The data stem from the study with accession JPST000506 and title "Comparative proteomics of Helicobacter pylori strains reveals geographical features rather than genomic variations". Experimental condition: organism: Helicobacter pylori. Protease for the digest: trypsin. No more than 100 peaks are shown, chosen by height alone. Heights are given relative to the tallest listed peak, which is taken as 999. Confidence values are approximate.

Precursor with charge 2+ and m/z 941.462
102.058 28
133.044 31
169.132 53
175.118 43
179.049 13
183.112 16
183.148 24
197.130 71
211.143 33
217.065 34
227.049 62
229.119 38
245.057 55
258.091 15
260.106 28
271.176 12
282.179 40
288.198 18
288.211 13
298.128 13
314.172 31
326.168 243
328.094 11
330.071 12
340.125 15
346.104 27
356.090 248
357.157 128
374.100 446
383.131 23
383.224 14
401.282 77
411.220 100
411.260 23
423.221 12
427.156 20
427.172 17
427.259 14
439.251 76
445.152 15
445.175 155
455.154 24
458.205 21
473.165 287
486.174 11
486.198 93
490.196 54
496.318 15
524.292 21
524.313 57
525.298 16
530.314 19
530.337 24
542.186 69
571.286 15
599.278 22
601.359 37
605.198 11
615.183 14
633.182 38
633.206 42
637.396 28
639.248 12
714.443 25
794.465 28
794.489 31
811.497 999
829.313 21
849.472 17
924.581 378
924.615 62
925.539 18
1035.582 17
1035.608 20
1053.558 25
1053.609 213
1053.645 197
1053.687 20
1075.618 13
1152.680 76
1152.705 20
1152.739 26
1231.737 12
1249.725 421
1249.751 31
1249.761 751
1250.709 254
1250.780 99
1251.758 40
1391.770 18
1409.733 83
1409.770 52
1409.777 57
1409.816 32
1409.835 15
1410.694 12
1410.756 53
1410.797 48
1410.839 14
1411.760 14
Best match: C[Pyro-carbamidomethyl]TEVC[Carbamidomethyl]PVEIPLAELIR, 75%
Peaks accounted for: 175.118 = y1 | 288.198 = y2 | 401.282 = y3 | 530.337 = y4 | 601.359 = y5 | 714.443 = y6 | 811.497 = y7 | 924.581 = y8 | 1053.645 = y9 | 1152.705 = y10 | 1249.751 = y11 | 1409.777 = y12 | 245.057 = b2 | 374.100 = b3 | 473.165 = b4 | 633.206 = b5 | 829.313 = b7 | 271.176 = y2-NH3 | 794.489 = y7-NH3 | 1035.608 = y9-H2O | 1231.737 = y11-H2O | 1391.770 = y12-H2O | 227.049 = b2-H2O | 356.090 = b3-H2O | 455.154 = b4-H2O | 615.183 = b5-H2O | 217.065 = a2 | 346.104 = a3 | 445.175 = a4 | 605.198 = a5 | 183.148 = internal-IP-CO | 211.143 = internal-IP | 258.091 = internal-C[Carbamidomethyl]P | 260.106 = internal-VC[Carbamidomethyl] | 282.179 = internal-PLA | 314.172 = internal-LAE | 326.168 = internal-PVE | 357.157 = internal-VC[Carbamidomethyl]P | 411.220 = internal-PLAE | 439.251 = internal-PVEI | 486.198 = internal-EVC[Carbamidomethyl]P | 490.196 = internal-TEVC[Carbamidomethyl] | 133.044 = imm. C(cam)